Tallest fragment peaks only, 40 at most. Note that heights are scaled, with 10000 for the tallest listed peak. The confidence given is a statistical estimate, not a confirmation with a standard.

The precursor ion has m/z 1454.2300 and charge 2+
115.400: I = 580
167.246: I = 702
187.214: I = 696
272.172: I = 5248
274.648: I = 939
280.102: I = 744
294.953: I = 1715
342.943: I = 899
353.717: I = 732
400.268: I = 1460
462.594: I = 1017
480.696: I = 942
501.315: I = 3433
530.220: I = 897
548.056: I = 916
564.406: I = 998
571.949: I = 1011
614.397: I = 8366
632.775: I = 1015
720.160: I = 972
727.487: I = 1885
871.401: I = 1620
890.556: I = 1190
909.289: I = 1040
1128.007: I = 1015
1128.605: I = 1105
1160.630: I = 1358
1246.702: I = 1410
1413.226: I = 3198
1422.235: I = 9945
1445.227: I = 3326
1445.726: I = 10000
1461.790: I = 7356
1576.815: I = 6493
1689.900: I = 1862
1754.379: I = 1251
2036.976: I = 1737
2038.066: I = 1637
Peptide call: EVEDDLGLSM[+15.9949]LIDSQNNQYILTKPR, probability 99%
Elemental formula: C124H203N33O45S; Mass error: +4.2 ppm; Explained intensity: 72%; Bonds covered: 12 of 24; Protein match: Transmembrane and coiled-coil domain-containing protein 3 (TMCO3, Q6UWJ1); Location: 235-259; Organism: Homo sapiens; Precursor neutral mass: 2906.445 Da; Order taken from the database: E1-D5, L6-L8, S9-L11, S14-Q15, N16-Q18, P24-R25
Peak identities: 1445.726 (parent-NH3^2); 1422.235 (parent-CH4SO^2); 614.397 (y(5)); 1461.790 (y(12)); 1576.815 (y(13)); 272.172 (y(2)); 501.315 (y(4)); 1445.227 (parent-H2O^2); 727.487 (y(6)); 1689.900 (y(14)); 871.401 (b(8)); 400.268 (y(3)); 1246.702 (y(10)); 1160.630 (y(20)^2); 890.556 (y(7))

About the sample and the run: The sample comes from Homo sapiens. The digestion used trypsin. The method of fragmentation was HCD.